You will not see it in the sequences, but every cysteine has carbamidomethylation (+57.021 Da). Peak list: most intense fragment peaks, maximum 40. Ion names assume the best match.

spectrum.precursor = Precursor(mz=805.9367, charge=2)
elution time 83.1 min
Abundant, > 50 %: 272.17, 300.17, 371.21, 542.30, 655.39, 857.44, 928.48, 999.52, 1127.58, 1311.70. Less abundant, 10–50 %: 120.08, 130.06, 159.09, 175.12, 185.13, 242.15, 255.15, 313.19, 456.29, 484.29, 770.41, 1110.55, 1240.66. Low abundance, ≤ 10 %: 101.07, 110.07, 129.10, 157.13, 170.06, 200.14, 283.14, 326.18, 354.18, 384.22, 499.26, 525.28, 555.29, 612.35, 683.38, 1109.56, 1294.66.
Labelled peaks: 101.07: imm. Q; 157.13: int(LA-CO); 159.09: imm. W; 175.12: y1; 185.13: int(LA); 242.15: int(LQ); 272.17: a2; 300.17: b2; 313.19: int(ALQ); 371.21: b3; 384.22: int(ALQA); 456.29: a4; 484.29: b4; 525.28: y5-NH3; 542.30: y5; 555.29: y11-H2O^2; 612.35: b5; 655.39: y6; 683.38: b6; 770.41: y7; 857.44: y8; 928.48: y9; 999.52: y10; 1109.56: y11-H2O; 1110.55: y11-NH3; 1127.58: y11; 1240.66: y12; 1311.70: y13
Plausible peptides:
  WLALQAASDIPGNVR (0.99)
Chemical formula: C72H115N21O21 | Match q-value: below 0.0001

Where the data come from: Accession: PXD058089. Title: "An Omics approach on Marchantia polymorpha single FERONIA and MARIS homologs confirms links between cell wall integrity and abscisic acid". Material from Marchantia polymorpha was analysed. Experimental condition: run type: fraction series; material: thallus with rhizoids; pooled conditions: Tak-1, Tak-2, Mpfer-1, Mpmri-1; extract: strong cation exchange fractionation; fraction: SCX fraction 8. Protease used: trypsin. Recorded with HCD fragmentation (instrument: Q Exactive Plus).